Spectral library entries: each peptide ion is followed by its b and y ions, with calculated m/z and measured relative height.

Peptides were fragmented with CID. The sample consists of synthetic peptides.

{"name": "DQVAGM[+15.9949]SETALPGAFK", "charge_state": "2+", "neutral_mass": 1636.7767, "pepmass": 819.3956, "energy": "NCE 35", "ions": {"244.093": [3, "b2"],"294.181": [4, "y2"],"343.161": [5, "b3"],"365.218": [1, "y3"],"402.734": [1, "y8(2+)"],"414.198": [3, "b4"],"422.240": [2, "y4"],"467.256": [1, "y9(2+)"],"471.220": [1, "b5"],"519.293": [100, "y5"],"584.289": [1, "y11(2+)"],"612.800": [1, "y12(2+)"],"618.255": [4, "b6"],"632.377": [19, "y6"],"648.319": [2, "y13(2+)"],"697.853": [14, "y14(2+)"],"703.414": [7, "y7"],"705.287": [2, "b7"],"761.882": [2, "y15(2+)"],"804.461": [8, "y8"],"834.330": [2, "b8"],"933.504": [6, "y9"],"935.378": [3, "b9"],"1006.415": [12, "b10"],"1020.536": [15, "y10"],"1119.499": [65, "b11"],"1167.571": [4, "y11"],"1216.551": [1, "b12"],"1224.593": [19, "y12"],"1273.573": [1, "b13"],"1295.630": [17, "y13"],"1344.610": [6, "b14"],"1394.698": [3, "y14"],"1491.678": [2, "b15"]}}

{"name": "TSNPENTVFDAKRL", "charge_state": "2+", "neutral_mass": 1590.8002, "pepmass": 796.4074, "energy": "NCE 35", "ions": {"288.203": [5, "y2"],"303.130": [1, "b3"],"400.183": [1, "b4"],"416.298": [4, "y3"],"475.277": [1, "y8(2+)"],"487.335": [23, "y4"],"529.225": [2, "b5"],"532.298": [4, "y9(2+)"],"596.820": [3, "y10(2+)"],"602.362": [15, "y5"],"643.268": [2, "b6"],"645.346": [100, "y11(2+)"],"702.367": [46, "y12(2+)"],"730.860": [8, "b13(2+)"],"744.316": [3, "b7"],"745.884": [5, "y13(2+)"],"749.430": [39, "y6"],"843.384": [4, "b8"],"848.499": [19, "y7"],"949.547": [19, "y8"],"990.453": [2, "b9"],"1063.589": [22, "y9"],"1105.480": [6, "b10"],"1176.517": [3, "b11"],"1192.632": [5, "y10"],"1289.685": [30, "y11"],"1304.612": [2, "b12"],"1403.728": [1, "y12"],"1460.713": [1, "b13"],"1490.760": [1, "y13"]}}

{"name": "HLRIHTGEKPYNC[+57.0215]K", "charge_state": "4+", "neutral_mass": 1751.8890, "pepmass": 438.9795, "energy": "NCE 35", "ions": {"136.422": [4, "b3(3+)"],"147.113": [3, "y1"],"174.117": [1, "b4(3+)"],"204.129": [3, "b3(2+)"],"251.150": [12, "b2"],"253.486": [1, "b6(3+)"],"270.471": [1, "y6(3+)"],"272.493": [2, "b7(3+)"],"292.628": [1, "y4(2+)"],"307.143": [10, "y2"],"313.485": [2, "y7(3+)"],"315.507": [15, "b8(3+)"],"329.201": [24, "b5(2+)"],"332.492": [5, "y8(3+)"],"341.155": [100, "y5(2+)"],"358.205": [12, "b9(3+)"],"366.175": [1, "y9(3+)"],"379.725": [7, "b6(2+)"],"390.556": [56, "b10(3+)"],"405.202": [9, "y6(2+)"],"408.235": [13, "b7(2+)"],"421.186": [46, "y3"],"444.911": [2, "b11(3+)"],"449.556": [4, "y11(3+)"],"469.724": [2, "y7(2+)"],"472.757": [69, "b8(2+)"],"482.925": [5, "b12(3+)"],"498.234": [11, "y8(2+)"],"501.589": [27, "y12(3+)"],"520.335": [14, "b4"],"536.804": [99, "b9(2+)"],"539.284": [99, "y13(3+)"],"548.758": [22, "y9(2+)"],"584.250": [49, "y4"],"585.331": [32, "b10(2+)"],"617.288": [2, "y10(2+)"],"657.394": [11, "b5"],"666.862": [4, "b11(2+)"],"673.830": [1, "y11(2+)"],"681.302": [49, "y5"],"723.884": [3, "b12(2+)"],"758.442": [1, "b6"],"803.899": [1, "b13(2+)"],"808.422": [1, "y13(2+)"],"809.397": [1, "y6"],"815.464": [1, "b7"],"938.440": [1, "y7"],"944.506": [6, "b8"],"995.461": [1, "y8"],"1096.509": [1, "y9"]}}

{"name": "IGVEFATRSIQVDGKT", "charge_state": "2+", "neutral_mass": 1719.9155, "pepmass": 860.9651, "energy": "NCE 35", "ions": {"248.160": [1, "y2"],"270.181": [2, "b3"],"305.182": [17, "y3"],"399.224": [4, "b4"],"420.209": [15, "y4"],"424.230": [1, "y8(2+)"],"481.259": [1, "b9(2+)"],"502.280": [3, "y9(2+)"],"519.277": [15, "y5"],"537.801": [2, "b10(2+)"],"546.292": [5, "b5"],"588.323": [4, "y11(2+)"],"601.830": [14, "b11(2+)"],"617.329": [4, "b6"],"647.336": [11, "y6"],"651.364": [7, "b12(2+)"],"661.857": [5, "y12(2+)"],"708.878": [13, "b13(2+)"],"718.377": [2, "b7"],"726.378": [10, "y13(2+)"],"737.388": [9, "b14(2+)"],"760.420": [7, "y7"],"775.912": [7, "y14(2+)"],"801.436": [37, "b15(2+)"],"804.423": [14, "y15(2+)"],"847.452": [6, "y8"],"874.478": [21, "b8"],"961.510": [19, "b9"],"1003.553": [9, "y9"],"1074.594": [77, "b10"],"1104.601": [13, "y10"],"1175.638": [17, "y11"],"1202.653": [71, "b11"],"1301.721": [94, "b12"],"1322.706": [8, "y12"],"1416.748": [100, "b13"],"1451.749": [3, "y13"],"1473.770": [28, "b14"],"1550.817": [1, "y14"],"1601.865": [1, "b15"]}}

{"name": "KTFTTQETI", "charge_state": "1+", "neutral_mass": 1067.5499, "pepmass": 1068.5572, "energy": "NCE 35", "ions": {"362.192": [2, "y3"],"478.266": [13, "b4"],"490.251": [5, "y4"],"579.314": [16, "b5"],"591.298": [3, "y5"],"692.346": [5, "y6"],"707.372": [32, "b6"],"836.415": [87, "b7"],"839.415": [9, "y7"],"937.463": [100, "b8"],"940.462": [7, "y8"]}}

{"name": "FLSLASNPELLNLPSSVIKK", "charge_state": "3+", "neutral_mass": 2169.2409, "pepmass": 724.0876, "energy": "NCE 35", "ions": {"244.184": [1, "y4(2+)"],"261.160": [12, "b2"],"275.208": [1, "y2"],"331.216": [1, "y6(2+)"],"348.192": [4, "b3"],"388.292": [1, "y3"],"436.284": [1, "y8(2+)"],"461.276": [1, "b4"],"487.360": [1, "y4"],"493.306": [1, "y9(2+)"],"532.313": [4, "b5"],"549.848": [1, "y10(2+)"],"574.392": [1, "y5"],"606.390": [4, "y11(2+)"],"619.345": [2, "b6"],"661.424": [1, "y6"],"670.911": [1, "y12(2+)"],"719.437": [1, "y13(2+)"],"733.388": [1, "b7"],"758.477": [5, "y7"],"776.459": [12, "y14(2+)"],"819.975": [59, "y15(2+)"],"855.493": [100, "y16(2+)"],"871.561": [1, "y8"],"912.035": [31, "y17(2+)"],"959.483": [1, "b9"],"985.604": [2, "y9"],"1012.094": [5, "y19(2+)"],"1012.575": [5, "b19(2+)"],"1072.567": [1, "b10"],"1098.688": [1, "y10"],"1185.651": [1, "b11"],"1211.772": [1, "y11"],"1299.694": [1, "b12"],"1437.868": [1, "y13"],"1638.943": [1, "y15"],"1782.964": [1, "b17"]}}

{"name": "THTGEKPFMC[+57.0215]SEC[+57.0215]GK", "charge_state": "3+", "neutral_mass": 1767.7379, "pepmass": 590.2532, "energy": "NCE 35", "ions": {"199.095": [1, "b4(2+)"],"204.134": [1, "y2"],"239.114": [26, "b2"],"247.107": [1, "y4(2+)"],"263.616": [1, "b5(2+)"],"340.162": [3, "b3"],"364.165": [6, "y3"],"370.639": [1, "y6(2+)"],"376.190": [1, "b7(2+)"],"397.183": [1, "b4"],"436.159": [1, "y7(2+)"],"493.208": [2, "y4"],"509.693": [1, "y8(2+)"],"515.245": [3, "b9(2+)"],"526.226": [4, "b5"],"558.220": [13, "y9(2+)"],"580.240": [4, "y5"],"595.260": [1, "b10(2+)"],"622.267": [7, "y10(2+)"],"638.776": [1, "b11(2+)"],"654.321": [2, "b6"],"686.788": [1, "y11(2+)"],"703.297": [1, "b12(2+)"],"715.299": [53, "y12(2+)"],"740.270": [7, "y6"],"751.373": [1, "b7"],"765.823": [100, "y13(2+)"],"783.313": [1, "b13(2+)"],"811.823": [2, "b14(2+)"],"834.352": [1, "y14(2+)"],"871.311": [5, "y7"],"898.442": [1, "b8"],"1018.379": [1, "y8"],"1029.482": [1, "b9"],"1115.432": [8, "y9"],"1189.513": [1, "b10"],"1243.527": [1, "y10"],"1276.545": [1, "b11"]}}

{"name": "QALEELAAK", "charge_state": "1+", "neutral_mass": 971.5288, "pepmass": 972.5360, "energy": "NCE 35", "ions": {"289.187": [9, "y3"],"313.187": [4, "b3"],"402.271": [56, "y4"],"442.230": [8, "b4"],"531.314": [65, "y5"],"571.272": [19, "b5"],"660.356": [36, "y6"],"684.356": [39, "b6"],"755.393": [72, "b7"],"773.440": [33, "y7"],"826.430": [100, "b8"],"844.477": [22, "y8"]}}

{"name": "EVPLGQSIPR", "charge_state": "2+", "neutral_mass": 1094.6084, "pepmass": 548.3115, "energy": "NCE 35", "ions": {"175.119": [1, "y1"],"229.118": [2, "b2"],"272.172": [13, "y2"],"300.677": [1, "y5(2+)"],"326.171": [1, "b3"],"385.256": [2, "y3"],"434.256": [100, "y8(2+)"],"439.255": [1, "b4"],"472.288": [4, "y4"],"483.790": [1, "y9(2+)"],"496.277": [1, "b5"],"600.346": [1, "y5"],"624.335": [1, "b6"],"657.368": [4, "y6"],"711.367": [1, "b7"],"770.452": [1, "y7"],"824.451": [3, "b8"],"867.505": [9, "y8"],"921.504": [1, "b9"]}}

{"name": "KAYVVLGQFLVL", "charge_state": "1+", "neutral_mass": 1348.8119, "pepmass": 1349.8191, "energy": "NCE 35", "ions": {"462.271": [1, "b4"],"491.323": [1, "y4"],"561.340": [2, "b5"],"619.381": [1, "y5"],"674.424": [6, "b6"],"676.403": [1, "y6"],"731.445": [3, "b7"],"789.487": [1, "y7"],"859.504": [9, "b8"],"888.555": [1, "y8"],"987.624": [1, "y9"],"1006.572": [18, "b9"],"1119.656": [38, "b10"],"1150.687": [1, "y10"],"1218.724": [100, "b11"],"1221.724": [1, "y11"]}}

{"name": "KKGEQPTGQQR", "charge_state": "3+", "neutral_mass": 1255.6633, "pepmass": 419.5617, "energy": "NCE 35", "ions": {"129.102": [3, "b2(2+)"],"175.119": [8, "y1"],"222.134": [1, "b4(2+)"],"244.632": [3, "y4(2+)"],"257.197": [1, "b2"],"286.164": [6, "b5(2+)"],"295.156": [1, "y5(2+)"],"303.178": [6, "y2"],"314.219": [6, "b3"],"334.690": [2, "b6(2+)"],"343.683": [44, "y6(2+)"],"385.214": [13, "b7(2+)"],"413.725": [100, "b8(2+)"],"431.236": [4, "y3"],"472.233": [1, "y8(2+)"],"477.754": [5, "b9(2+)"],"488.258": [26, "y4"],"500.744": [2, "y9(2+)"],"564.791": [7, "y10(2+)"],"571.320": [9, "b5"],"589.305": [9, "y5"],"668.373": [3, "b6"],"686.358": [7, "y6"]}}

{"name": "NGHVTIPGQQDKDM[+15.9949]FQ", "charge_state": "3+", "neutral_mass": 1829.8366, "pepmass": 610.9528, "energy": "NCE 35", "ions": {"255.127": [1, "b5(2+)"],"294.145": [10, "y2"],"309.131": [1, "b3"],"311.669": [1, "b6(2+)"],"360.195": [2, "b7(2+)"],"388.706": [3, "b8(2+)"],"400.168": [1, "y6(2+)"],"408.199": [2, "b4"],"441.180": [1, "y3"],"452.735": [9, "b9(2+)"],"464.197": [7, "y7(2+)"],"509.247": [7, "b5"],"516.765": [10, "b10(2+)"],"528.227": [11, "y8(2+)"],"556.207": [7, "y4"],"574.278": [9, "b11(2+)"],"605.264": [9, "y10(2+)"],"622.331": [30, "b6"],"638.326": [3, "b12(2+)"],"684.302": [5, "y5"],"695.839": [2, "b13(2+)"],"712.330": [1, "y12(2+)"],"719.383": [3, "b7"],"761.864": [1, "y13(2+)"],"769.357": [51, "b14(2+)"],"776.405": [4, "b8"],"799.329": [12, "y6"],"842.891": [100, "b15(2+)"],"858.904": [1, "y15(2+)"],"904.464": [5, "b9"],"927.388": [8, "y7"],"1032.522": [1, "b10"],"1055.446": [5, "y8"],"1112.468": [1, "y9"],"1147.549": [1, "b11"],"1275.644": [1, "b12"]}}